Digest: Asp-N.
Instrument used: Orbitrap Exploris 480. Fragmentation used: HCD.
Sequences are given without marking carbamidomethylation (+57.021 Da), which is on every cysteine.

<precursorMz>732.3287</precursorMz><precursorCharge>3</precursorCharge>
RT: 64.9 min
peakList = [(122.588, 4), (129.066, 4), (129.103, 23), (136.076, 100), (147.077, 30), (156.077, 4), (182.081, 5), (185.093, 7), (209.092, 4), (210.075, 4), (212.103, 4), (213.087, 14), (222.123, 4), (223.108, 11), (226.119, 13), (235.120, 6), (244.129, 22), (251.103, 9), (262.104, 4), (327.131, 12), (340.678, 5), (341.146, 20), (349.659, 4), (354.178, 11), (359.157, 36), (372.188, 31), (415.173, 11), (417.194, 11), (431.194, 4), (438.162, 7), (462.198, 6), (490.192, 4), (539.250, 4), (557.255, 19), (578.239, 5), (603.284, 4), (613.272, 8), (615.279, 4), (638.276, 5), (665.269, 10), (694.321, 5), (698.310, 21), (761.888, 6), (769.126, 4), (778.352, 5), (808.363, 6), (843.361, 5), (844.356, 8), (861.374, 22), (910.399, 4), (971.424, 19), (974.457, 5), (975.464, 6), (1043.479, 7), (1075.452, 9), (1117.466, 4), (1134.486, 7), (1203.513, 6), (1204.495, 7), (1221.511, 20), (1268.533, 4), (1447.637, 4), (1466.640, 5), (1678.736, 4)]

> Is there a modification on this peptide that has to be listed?
No, there is none to report.

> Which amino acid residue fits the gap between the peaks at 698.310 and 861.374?
The interval measures 163.064 and matches tyrosine (Y), residue mass 163.063.

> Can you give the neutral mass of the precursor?
2193.964 Da, i.e. (m/z − 1.00728) × 3.

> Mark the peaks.
147.077 (y(2)), 262.104 (y(3)), 359.157 (y(4)), 557.255 (y(6)), 694.321 (y(7)), 808.363 (y(8)), 971.424 (y(9)), 1134.486 (y(10)), 1221.511 (y(11)), 244.129 (b(2)), 372.188 (b(3)), 698.310 (b(6)), 349.659 (b(6)++), 861.374 (b(7)), 431.194 (b(7)++), 974.457 (b(8)), 129.066 (y(2)-H2O), 341.146 (y(4)-H2O), 539.250 (y(6)-H2O), 1117.466 (y(10)-NH3), 1203.513 (y(11)-H2O), 1204.495 (y(11)-NH3), 226.119 (b(2)-H2O), 354.178 (b(3)-H2O), 843.361 (b(7)-H2O), 844.356 (b(7)-NH3), 1043.479 (b(9)-H2O), 910.399 (b(15)-NH3++), 185.093 (internal PD-CO), 212.103 (internal PN), 213.087 (internal PD), 223.108 (internal SY-CO), 235.120 (internal HP), 251.103 (internal SY), 327.131 (internal PND), 415.173 (internal YNH), 490.192 (internal PNDY), 578.239 (internal YYNH), 136.076 (Y immonium)

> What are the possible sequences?
* DKQPNDYLSYYNHPTPDGA (99%)

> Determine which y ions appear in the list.
y2, y3, y4, y6, y7, y8, y9, y10 and y11.

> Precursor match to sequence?
Since the calculated m/z is 732.3274, the error works out to +1.8 ppm.